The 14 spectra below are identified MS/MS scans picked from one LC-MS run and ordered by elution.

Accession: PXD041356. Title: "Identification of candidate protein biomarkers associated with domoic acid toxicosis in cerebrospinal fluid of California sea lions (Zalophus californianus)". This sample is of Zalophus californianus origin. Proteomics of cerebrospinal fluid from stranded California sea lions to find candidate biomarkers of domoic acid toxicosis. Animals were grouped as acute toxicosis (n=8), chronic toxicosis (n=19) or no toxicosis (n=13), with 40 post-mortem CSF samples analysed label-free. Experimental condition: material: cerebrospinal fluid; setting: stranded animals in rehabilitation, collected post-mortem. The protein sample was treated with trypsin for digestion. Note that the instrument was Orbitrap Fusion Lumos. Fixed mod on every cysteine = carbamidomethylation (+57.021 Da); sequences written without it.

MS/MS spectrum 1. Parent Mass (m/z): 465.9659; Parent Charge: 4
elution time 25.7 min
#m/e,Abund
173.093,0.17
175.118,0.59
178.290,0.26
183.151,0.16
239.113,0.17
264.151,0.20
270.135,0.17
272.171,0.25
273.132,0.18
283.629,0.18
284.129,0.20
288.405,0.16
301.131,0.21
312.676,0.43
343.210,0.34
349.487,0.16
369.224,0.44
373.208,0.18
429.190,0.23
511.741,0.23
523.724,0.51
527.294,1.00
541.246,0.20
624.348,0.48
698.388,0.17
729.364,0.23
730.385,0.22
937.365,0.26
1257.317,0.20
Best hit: THQHLCCHYPPSPAR
Chance of being right: 0.90
Other candidates: none found
Monoisotopic mass: 1859.8308 Da
Annotated peaks: 527.294 is y5+ | 175.118 is y1+ | 624.348 is y6+ | 312.676 is y6++ | 343.210 is y3+ | 937.365 is b7+ | 301.131 is int(HY) | 264.151 is y5++ | 273.132 is int(HY-CO) | 239.113 is b2+

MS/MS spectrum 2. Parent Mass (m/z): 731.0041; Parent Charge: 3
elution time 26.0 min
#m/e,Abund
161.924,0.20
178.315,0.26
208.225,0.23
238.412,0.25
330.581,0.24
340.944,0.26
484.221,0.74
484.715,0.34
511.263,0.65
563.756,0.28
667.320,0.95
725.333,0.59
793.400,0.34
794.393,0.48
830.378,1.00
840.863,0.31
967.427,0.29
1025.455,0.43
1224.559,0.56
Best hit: RPGAEPGQEGSTGHYNQYSR
Chance of being right: 0.90
Other candidates: none found
Monoisotopic mass: 2189.9839 Da
Annotated peaks: 830.378 is y6+ | 667.320 is y5+ | 484.221 is y7++ | 511.263 is b5+ | 725.333 is p-NH3+++ | 1224.559 is b13+ | 793.400 is b8+ | 840.863 is y15++ | 967.427 is y7+

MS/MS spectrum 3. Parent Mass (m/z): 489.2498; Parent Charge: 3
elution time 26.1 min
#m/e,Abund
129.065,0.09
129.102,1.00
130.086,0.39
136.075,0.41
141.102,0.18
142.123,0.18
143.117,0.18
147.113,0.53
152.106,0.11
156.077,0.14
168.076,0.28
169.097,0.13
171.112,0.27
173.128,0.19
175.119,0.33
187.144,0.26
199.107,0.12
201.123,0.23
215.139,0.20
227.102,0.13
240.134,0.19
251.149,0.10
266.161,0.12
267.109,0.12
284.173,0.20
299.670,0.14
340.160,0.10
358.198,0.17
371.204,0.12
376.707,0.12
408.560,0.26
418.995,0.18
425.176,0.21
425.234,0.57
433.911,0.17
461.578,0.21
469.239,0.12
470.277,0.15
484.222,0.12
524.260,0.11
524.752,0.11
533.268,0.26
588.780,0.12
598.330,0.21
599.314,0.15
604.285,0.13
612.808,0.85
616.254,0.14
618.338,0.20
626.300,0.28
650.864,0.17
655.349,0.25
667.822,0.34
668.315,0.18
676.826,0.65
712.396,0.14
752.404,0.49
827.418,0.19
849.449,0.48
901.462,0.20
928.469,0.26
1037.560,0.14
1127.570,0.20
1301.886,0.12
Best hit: LTGEHTDLEVSHK
Chance of being right: 0.99
Other candidates: none found
Monoisotopic mass: 1464.7209 Da
Annotated peaks: 129.102 is y1-H2O+ | 676.826 is y12++ | 147.113 is y1+ | 130.086 is y1-NH3+ | 667.822 is y12-H2O++ | 626.300 is y11++ | 187.144 is a2+ | 533.268 is y9++ | 928.469 is y8+ | 425.176 is int(TGEH) | 284.173 is y2+ | 215.139 is b2+ | 827.418 is y7+ | 668.315 is y12-NH3++ | 599.314 is y5+ | 470.277 is y4+ | 712.396 is y6+ | 588.780 is y10-H2O++ | 371.204 is y3+ | 266.161 is y2-H2O+ | 524.260 is y9-H2O++ | 524.752 is y9-NH3++

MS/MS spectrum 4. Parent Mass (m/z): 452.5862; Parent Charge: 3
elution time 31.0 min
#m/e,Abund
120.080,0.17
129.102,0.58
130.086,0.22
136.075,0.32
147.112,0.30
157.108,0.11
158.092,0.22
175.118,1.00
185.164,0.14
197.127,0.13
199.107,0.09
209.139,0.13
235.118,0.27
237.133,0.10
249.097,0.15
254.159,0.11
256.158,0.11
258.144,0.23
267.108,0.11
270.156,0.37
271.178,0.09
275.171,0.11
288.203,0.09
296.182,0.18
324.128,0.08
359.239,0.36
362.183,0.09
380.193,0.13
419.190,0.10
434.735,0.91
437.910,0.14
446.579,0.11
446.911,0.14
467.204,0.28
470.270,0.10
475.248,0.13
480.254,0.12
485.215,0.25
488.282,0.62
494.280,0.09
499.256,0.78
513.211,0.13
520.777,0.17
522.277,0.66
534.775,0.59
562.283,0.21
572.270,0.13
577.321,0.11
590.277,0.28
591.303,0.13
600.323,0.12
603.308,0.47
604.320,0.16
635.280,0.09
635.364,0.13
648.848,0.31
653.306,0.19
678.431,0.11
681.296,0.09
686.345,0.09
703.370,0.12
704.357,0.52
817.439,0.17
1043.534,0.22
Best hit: RRPELTDEALR
Chance of being right: 0.99
Other candidates: none found
Monoisotopic mass: 1354.7317 Da
Annotated peaks: 175.118 is y1+ | 434.735 is b7++ | 499.256 is b8++ | 488.282 is y4+ | 534.775 is b9++ | 704.357 is y6+ | 603.308 is y5+ | 270.156 is b4++ | 359.239 is y3+ | 1043.534 is y9+ | 158.092 is y1-NH3+ | 296.182 is b2-NH3+ | 817.439 is y7+ | 446.911 is p-NH3+++ | 635.364 is b5-NH3+ | 600.323 is y10++ | 254.159 is int(RP) | 446.579 is p-H2O+++ | 157.108 is b2++ | 470.270 is y4-H2O+ | 288.203 is y2+ | 686.345 is y6-H2O+ | 271.178 is y2-NH3+

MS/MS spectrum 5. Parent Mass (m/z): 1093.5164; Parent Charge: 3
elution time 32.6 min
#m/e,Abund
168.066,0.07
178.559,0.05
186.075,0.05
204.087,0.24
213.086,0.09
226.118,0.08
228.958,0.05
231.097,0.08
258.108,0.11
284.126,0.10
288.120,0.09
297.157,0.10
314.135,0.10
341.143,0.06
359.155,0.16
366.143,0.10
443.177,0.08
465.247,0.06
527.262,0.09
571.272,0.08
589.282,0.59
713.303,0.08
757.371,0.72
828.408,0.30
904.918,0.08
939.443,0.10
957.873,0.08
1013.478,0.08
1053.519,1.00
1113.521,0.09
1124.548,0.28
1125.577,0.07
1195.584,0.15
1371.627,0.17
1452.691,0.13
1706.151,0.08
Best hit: AGETPSEEKKGEGAPDAATEQAAPQAPAPSEEK
Chance of being right: 0.90
Other candidates: none found
Monoisotopic mass: 3277.5222 Da
Annotated peaks: 1053.519 is y10+ | 757.371 is y7+ | 589.282 is y5+ | 828.408 is y8+ | 1124.548 is y11+ | 1371.627 is b14+ | 359.155 is b4+ | 1195.584 is y12+ | 1452.691 is y14+ | 258.108 is b3+ | 939.443 is y9-NH3+ | 314.135 is int(PSE) | 297.157 is int(APQ) | 527.262 is y10++ | 213.086 is int(PD) | 288.120 is int(GET) | 571.272 is y5-H2O+ | 231.097 is int(ET) | 226.118 is int(PQ) | 904.918 is b19-H2O++ | 443.177 is int(PSEE) | 465.247 is int(PQAPA) | 341.143 is b4-H2O+

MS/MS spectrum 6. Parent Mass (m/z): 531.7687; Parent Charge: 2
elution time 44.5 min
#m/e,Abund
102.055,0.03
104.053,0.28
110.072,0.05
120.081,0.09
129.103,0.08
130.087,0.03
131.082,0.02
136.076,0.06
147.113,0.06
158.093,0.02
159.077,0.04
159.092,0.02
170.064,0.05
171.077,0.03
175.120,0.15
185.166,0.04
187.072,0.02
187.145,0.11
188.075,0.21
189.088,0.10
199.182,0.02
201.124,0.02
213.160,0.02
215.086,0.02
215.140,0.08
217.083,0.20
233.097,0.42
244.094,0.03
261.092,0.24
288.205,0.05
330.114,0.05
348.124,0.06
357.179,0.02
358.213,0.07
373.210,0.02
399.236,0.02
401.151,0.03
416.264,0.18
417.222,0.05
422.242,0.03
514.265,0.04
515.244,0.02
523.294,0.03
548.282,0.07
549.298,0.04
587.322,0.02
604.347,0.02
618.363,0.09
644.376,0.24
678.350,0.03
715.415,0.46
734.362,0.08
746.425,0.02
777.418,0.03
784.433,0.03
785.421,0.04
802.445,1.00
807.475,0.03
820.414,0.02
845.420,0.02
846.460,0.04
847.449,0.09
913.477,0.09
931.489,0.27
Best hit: MESALDQLR
Chance of being right: 0.99
Other candidates: none found
Monoisotopic mass: 1061.5175 Da
Annotated peaks: 802.445 is y7+ | 715.415 is y6+ | 233.097 is a2+ | 104.053 is imm M | 931.489 is y8+ | 261.092 is b2+ | 644.376 is y5+ | 217.083 is int(ES) | 416.264 is y3+ | 175.120 is y1+ | 189.088 is int(ES-CO) | 913.477 is y8-H2O+ | 358.213 is y6++ | 348.124 is b3+ | 330.114 is b3-H2O+ | 288.205 is y2+ | 159.077 is int(SA) | 785.421 is y7-NH3+ | 514.265 is y4-NH3+ | 102.055 is imm E | 784.433 is y7-H2O+ | 401.151 is b4-H2O+ | 244.094 is int(DQ) | 158.093 is y1-NH3+ | 131.082 is int(SA-CO) | 357.179 is int(LDQ) | 399.236 is y3-NH3+

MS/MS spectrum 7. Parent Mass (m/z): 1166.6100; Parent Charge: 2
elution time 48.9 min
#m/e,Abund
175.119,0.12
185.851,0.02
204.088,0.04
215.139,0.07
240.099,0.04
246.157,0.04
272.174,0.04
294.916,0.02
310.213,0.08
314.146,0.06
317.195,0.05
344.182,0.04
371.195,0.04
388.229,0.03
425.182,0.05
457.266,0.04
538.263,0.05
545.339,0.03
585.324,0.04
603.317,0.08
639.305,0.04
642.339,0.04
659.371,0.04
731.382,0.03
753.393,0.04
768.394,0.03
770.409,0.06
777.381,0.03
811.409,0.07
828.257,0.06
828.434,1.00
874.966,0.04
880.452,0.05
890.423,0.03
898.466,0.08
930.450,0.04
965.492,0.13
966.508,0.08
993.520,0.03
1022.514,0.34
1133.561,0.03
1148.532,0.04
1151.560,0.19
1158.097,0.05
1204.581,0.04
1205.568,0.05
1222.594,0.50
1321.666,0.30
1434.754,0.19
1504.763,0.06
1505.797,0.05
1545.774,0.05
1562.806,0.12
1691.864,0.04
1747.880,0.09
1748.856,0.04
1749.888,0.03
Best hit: LTLEQGQQLVAEGHPGASQAAAR
Chance of being right: 0.99
Other candidates: none found
Monoisotopic mass: 2331.1931 Da
Annotated peaks: 828.434 is y9+ | 1222.594 is y13+ | 1022.514 is y11+ | 1321.666 is y14+ | 1151.560 is y12+ | 1434.754 is y15+ | 965.492 is y10+ | 175.119 is y1+ | 1562.806 is y16+ | 1747.880 is y18+ | 603.317 is y6+ | 898.466 is b8+ | 310.213 is b3-H2O+ | 811.409 is y9-NH3+ | 215.139 is b2+ | 314.146 is int(QGQ) | 1504.763 is b14+ | 770.409 is b7+ | 1545.774 is y16-NH3+ | 1205.568 is y13-NH3+ | 1158.097 is p-NH3++ | 317.195 is y3+ | 880.452 is b8-H2O+ | 585.324 is b5+ | 371.195 is int(LEQ) | 344.182 is int(TLE) | 457.266 is b4+ | 642.339 is b6+ | 1204.581 is y13-H2O+ | 246.157 is y2+ | 731.382 is y8+ | 1133.561 is y12-H2O+ | 388.229 is y4+

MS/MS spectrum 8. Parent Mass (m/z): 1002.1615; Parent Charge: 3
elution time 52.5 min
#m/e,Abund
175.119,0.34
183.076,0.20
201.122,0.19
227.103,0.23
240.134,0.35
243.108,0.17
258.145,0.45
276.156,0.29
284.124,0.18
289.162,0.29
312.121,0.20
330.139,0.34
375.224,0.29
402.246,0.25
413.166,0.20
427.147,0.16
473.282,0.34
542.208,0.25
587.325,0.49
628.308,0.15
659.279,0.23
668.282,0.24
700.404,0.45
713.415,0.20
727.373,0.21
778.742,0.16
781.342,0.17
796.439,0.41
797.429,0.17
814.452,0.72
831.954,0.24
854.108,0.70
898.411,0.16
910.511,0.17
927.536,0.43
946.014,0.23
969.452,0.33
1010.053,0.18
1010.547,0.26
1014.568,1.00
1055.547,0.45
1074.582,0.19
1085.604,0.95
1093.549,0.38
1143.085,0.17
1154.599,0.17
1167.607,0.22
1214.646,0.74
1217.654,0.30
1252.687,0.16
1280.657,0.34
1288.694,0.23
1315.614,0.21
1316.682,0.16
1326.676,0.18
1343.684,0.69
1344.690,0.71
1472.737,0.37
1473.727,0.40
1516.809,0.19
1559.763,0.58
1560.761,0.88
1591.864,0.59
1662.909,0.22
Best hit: EAEDPEGEEKEVAPLEGERPLPVEVEK
Chance of being right: 0.90
Other candidates: none found
Monoisotopic mass: 3003.4561 Da
Annotated peaks: 1591.864 is y14+ | 258.145 is y2-H2O+ | 796.439 is y14++ | 1280.657 is y23++ | 276.156 is y2+ | 375.224 is y3+ | 1010.547 is y18++ 13C | 542.208 is b5+ | 831.954 is y15++ | 946.014 is y17++ | 1167.607 is y21++ | 1662.909 is y15+ | 1315.614 is b24++ | 312.121 is b3-H2O+ | 413.166 is int(AEDP) | 183.076 is b2-H2O+ | 1074.582 is y19++ | 284.124 is int(PEG) | 1010.053 is y18++ | 910.511 is y8+ | 1252.687 is y11+ | 427.147 is b4-H2O+

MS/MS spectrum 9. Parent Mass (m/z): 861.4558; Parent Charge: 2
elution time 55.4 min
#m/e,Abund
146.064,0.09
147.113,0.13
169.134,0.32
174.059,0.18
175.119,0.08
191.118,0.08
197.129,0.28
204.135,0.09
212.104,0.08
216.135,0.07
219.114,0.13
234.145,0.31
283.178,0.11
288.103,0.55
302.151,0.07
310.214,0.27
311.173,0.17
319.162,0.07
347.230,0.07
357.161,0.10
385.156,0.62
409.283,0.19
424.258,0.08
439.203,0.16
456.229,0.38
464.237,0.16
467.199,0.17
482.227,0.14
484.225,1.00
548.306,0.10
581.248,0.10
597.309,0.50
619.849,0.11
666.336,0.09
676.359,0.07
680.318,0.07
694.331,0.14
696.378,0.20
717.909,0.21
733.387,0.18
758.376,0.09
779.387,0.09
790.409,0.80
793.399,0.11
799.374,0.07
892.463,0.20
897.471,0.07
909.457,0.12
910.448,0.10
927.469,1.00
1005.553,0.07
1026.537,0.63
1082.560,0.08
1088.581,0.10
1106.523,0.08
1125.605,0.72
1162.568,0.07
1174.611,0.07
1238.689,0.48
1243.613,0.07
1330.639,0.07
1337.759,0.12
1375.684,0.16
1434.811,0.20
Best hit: (ac)-MNPVIVVHGGGASNISK
Chance of being right: 0.99
Other candidates: none found
Monoisotopic mass: 1720.8930 Da
Annotated peaks: 484.225 is b4+ | 927.469 is y10+ | 790.409 is y9+ | 1125.605 is y12+ | 1026.537 is y11+ | 385.156 is b3+ | 288.103 is b2+ | 597.309 is b5+ | 1238.689 is y13+ | 456.229 is a4+ | 169.134 is int(PV-CO) | 234.145 is y2+ | 197.129 is int(PV) | 310.214 is int(PVI) | 717.909 is y15++ | 1434.811 is y15+ | 696.378 is b6+ | 409.283 is int(PVIV) | 733.387 is y8+ | 174.059 is b1+ | 467.199 is b4-NH3+ | 311.173 is int(NPV) | 1375.684 is b14+ | 464.237 is y10++ | 147.113 is y1+ | 1337.759 is y14+ | 909.457 is y10-H2O+ | 619.849 is y13++ | 357.161 is a3+ | 548.306 is y5+ | 910.448 is y10-NH3+ | 146.064 is a1+ | 212.104 is int(NP) | 424.258 is int(NPVI) | 676.359 is y7+ | 1174.611 is b12+ | 216.135 is y2-H2O+ | 347.230 is y3+

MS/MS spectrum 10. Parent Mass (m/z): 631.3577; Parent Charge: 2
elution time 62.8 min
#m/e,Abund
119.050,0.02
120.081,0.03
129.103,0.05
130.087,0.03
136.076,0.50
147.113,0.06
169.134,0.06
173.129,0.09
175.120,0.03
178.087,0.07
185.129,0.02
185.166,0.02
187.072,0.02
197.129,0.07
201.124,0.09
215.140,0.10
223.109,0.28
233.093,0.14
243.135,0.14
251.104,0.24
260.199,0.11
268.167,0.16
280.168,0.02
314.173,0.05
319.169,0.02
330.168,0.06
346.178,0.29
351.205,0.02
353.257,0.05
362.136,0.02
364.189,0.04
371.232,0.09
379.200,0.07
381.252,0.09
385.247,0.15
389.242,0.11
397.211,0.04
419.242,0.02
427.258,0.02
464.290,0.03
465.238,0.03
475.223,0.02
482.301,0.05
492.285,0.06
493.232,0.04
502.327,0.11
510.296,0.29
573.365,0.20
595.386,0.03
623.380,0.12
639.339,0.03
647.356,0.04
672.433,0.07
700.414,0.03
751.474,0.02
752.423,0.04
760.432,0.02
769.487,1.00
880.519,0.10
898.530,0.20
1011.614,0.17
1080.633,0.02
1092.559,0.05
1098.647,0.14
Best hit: YSLEPVAIELK
Chance of being right: 0.99
Other candidates: none found
Monoisotopic mass: 1260.6966 Da
Annotated peaks: 769.487 is y7+ | 136.076 is imm Y | 346.178 is b3-H2O+ | 510.296 is int(PVAIE) | 223.109 is a2+ | 251.104 is b2+ | 898.530 is y8+ | 573.365 is y5+ | 1011.614 is y9+ | 268.167 is int(PVA) | 385.247 is y7++ | 233.093 is b2-H2O+ | 1098.647 is y10+ | 243.135 is int(LE) | 623.380 is int(PVAIEL) | 389.242 is y3+ | 502.327 is y4+ | 260.199 is y2+ | 880.519 is y8-H2O+ | 215.140 is int(LE-CO) | 173.129 is int(SL-CO) | 371.232 is y3-H2O+ | 201.124 is int(SL) | 381.252 is int(PVAI) | 672.433 is y6+ | 197.129 is int(PV) | 330.168 is int(SLE) | 169.134 is int(PV-CO) | 147.113 is y1+ | 314.173 is int(AIE) | 129.103 is y1-H2O+ | 397.211 is int(EPVA) | 493.232 is b4+ | 364.189 is b3+ | 465.238 is a4+ | 130.087 is y1-NH3+ | 751.474 is y7-H2O+ | 185.129 is int(AI) | 427.258 is int(AIEL) | 1080.633 is y10-H2O+ | 475.223 is b4-H2O+

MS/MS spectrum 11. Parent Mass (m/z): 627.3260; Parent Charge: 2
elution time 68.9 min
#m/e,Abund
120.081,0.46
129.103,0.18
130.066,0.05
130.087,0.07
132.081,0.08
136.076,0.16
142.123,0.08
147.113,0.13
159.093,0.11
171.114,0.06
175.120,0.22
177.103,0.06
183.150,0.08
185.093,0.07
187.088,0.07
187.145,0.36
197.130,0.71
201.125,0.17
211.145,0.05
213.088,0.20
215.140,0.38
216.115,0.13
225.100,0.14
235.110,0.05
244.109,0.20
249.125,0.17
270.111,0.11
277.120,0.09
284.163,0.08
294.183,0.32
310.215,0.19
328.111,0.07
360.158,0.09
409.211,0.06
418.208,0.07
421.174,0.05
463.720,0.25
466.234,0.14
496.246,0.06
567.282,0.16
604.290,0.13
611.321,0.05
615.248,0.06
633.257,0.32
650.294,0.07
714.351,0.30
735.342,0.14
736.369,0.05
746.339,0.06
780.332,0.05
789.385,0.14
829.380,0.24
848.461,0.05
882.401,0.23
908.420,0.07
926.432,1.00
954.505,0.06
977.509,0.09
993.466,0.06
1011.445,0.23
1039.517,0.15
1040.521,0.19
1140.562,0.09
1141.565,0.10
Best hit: ITLPDFTGDFK
Chance of being right: 0.99
Other candidates: none found
Monoisotopic mass: 1252.6340 Da
Annotated peaks: 926.432 is y8+ | 197.130 is b2-H2O+ | 120.081 is imm F | 215.140 is b2+ | 187.145 is a2+ | 294.183 is y2+ | 633.257 is int(PDFTGD) | 714.351 is y6+ | 463.720 is y8++ | 829.380 is y7+ | 213.088 is int(PD) | 310.215 is b3-H2O+ | 1040.521 is y9+ 13C | 129.103 is y1-H2O+ | 249.125 is int(FT) | 567.282 is y5+ | 1039.517 is y9+ | 466.234 is y4+ | 147.113 is y1+ | 1141.565 is y10+ 13C | 1140.562 is y10+ | 360.158 is int(PDF) | 183.150 is int(LP-CO) | 185.093 is int(PD-CO) | 908.420 is y8-H2O+ | 130.087 is y1-NH3+ | 409.211 is y3+ | 421.174 is int(DFTG) | 211.145 is int(LP)

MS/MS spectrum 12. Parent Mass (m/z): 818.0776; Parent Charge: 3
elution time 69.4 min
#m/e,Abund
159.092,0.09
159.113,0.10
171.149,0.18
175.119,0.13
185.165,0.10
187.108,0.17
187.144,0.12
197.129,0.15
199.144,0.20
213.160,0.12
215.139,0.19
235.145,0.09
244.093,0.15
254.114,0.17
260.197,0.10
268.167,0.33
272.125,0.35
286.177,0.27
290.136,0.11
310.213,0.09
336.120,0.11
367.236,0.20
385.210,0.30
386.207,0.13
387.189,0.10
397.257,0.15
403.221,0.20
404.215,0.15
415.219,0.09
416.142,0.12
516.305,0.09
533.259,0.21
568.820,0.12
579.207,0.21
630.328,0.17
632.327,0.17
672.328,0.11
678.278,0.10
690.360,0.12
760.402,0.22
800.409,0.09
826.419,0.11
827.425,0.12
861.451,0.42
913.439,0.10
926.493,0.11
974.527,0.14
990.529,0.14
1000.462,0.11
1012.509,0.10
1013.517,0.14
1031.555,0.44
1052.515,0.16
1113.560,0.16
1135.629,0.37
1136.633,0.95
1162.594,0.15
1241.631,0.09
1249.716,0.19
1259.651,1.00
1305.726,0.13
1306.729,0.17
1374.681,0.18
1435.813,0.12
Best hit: TSTLIVYGDQDPMGLTSFEHLK
Chance of being right: 0.99
Other candidates: none found
Monoisotopic mass: 2451.1992 Da
Annotated peaks: 1259.651 is y11+ | 1031.555 is y9+ | 861.451 is y7+ | 272.125 is b3-H2O+ | 385.210 is b4-H2O+ | 760.402 is y6+ | 403.221 is b4+ | 1374.681 is y12+ | 630.328 is y11++ | 1162.594 is y10+ | 397.257 is y3+ | 974.527 is y8+ | 416.142 is int(GDQD) | 290.136 is b3+ | 336.120 is int(YGD) | 260.197 is y2+ | 1241.631 is y11-H2O+ | 516.305 is b5+

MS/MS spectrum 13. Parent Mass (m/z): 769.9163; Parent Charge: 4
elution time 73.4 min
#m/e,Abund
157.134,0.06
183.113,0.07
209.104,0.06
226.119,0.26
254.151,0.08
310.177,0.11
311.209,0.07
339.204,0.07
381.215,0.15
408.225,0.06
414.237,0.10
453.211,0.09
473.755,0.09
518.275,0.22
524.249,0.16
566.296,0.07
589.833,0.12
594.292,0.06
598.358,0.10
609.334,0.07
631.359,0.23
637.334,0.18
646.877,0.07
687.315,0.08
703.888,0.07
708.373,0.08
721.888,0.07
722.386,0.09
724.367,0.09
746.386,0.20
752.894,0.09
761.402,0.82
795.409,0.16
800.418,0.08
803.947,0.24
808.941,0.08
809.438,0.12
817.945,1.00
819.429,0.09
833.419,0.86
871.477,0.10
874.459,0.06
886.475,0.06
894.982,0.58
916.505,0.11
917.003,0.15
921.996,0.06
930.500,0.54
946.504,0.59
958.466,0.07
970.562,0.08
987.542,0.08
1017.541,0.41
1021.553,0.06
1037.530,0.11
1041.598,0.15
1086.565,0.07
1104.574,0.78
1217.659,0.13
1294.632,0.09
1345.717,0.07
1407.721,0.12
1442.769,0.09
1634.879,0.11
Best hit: KVADALTTAVAHIDDLPGALSALSDLHAYK
Chance of being right: 0.99
Other candidates: none found
Monoisotopic mass: 3075.6241 Da
Annotated peaks: 817.945 is b16++ | 833.419 is y7+ | 761.402 is b15++ | 1104.574 is y10+ | 946.504 is y8+ | 894.982 is b18++ | 930.500 is b19++ | 1017.541 is y9+ | 226.119 is int(PGA) | 631.359 is y5+ | 518.275 is y4+ | 746.386 is y6+ | 381.215 is y3+ | 1041.598 is b11+ | 1217.659 is y11+ | 809.438 is b16-NH3++ | 589.833 is b12++ | 1634.879 is b16+ | 310.177 is y2+ | 414.237 is b4+ | 598.358 is b6+ | 473.755 is y8++ | 752.894 is b15-NH3++ | 722.386 is y14++ 13C | 453.211 is int(SDLH) | 1442.769 is y14+ | 808.941 is b16-H2O++ | 970.562 is b10+ | 703.888 is b14++ | 1345.717 is y13+ | 721.888 is y14++ | 609.334 is y11++ | 339.204 is int(LPGA) | 1086.565 is y10-H2O+ | 1021.553 is b21-H2O++ | 209.104 is int(AH) | 886.475 is b18-NH3++ | 921.996 is b19-NH3++

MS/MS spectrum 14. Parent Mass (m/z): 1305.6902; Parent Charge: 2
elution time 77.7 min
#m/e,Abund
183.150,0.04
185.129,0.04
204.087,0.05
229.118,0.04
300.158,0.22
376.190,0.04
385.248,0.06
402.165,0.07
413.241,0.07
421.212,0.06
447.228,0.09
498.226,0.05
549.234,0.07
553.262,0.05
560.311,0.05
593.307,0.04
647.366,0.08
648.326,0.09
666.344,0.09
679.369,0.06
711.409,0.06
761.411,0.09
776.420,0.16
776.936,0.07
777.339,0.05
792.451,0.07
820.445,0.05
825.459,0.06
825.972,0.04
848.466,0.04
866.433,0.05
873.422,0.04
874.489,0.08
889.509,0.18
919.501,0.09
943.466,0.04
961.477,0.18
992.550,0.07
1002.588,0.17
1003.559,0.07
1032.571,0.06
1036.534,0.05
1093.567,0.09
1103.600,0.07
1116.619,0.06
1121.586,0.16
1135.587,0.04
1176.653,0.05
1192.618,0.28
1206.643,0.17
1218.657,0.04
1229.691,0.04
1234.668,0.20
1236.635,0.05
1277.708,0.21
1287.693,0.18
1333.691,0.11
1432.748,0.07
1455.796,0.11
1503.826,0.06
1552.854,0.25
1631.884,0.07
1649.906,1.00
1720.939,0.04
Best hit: ALDLFSENAPPPELLEIISEDVAK
Chance of being right: 0.99
Other candidates: none found
Monoisotopic mass: 2609.3476 Da
Annotated peaks: 1649.906 is y15+ | 1552.854 is y14+ | 300.158 is b3+ | 961.477 is b9+ | 1455.796 is y13+ | 648.326 is y6+ | 761.411 is y7+ | 874.489 is y8+ | 402.165 is int(SENA) | 413.241 is b4+ | 776.936 is y14++ | 1631.884 is y15-H2O+ | 825.459 is y15++ | 1116.619 is y10+ | 421.212 is int(PPPE) | 679.369 is int(PPELLE) | 385.248 is a4+ | 560.311 is b5+ | 185.129 is b2+ | 1229.691 is y11+ | 376.190 is int(DLF) | 1720.939 is y16+ | 943.466 is b9-H2O+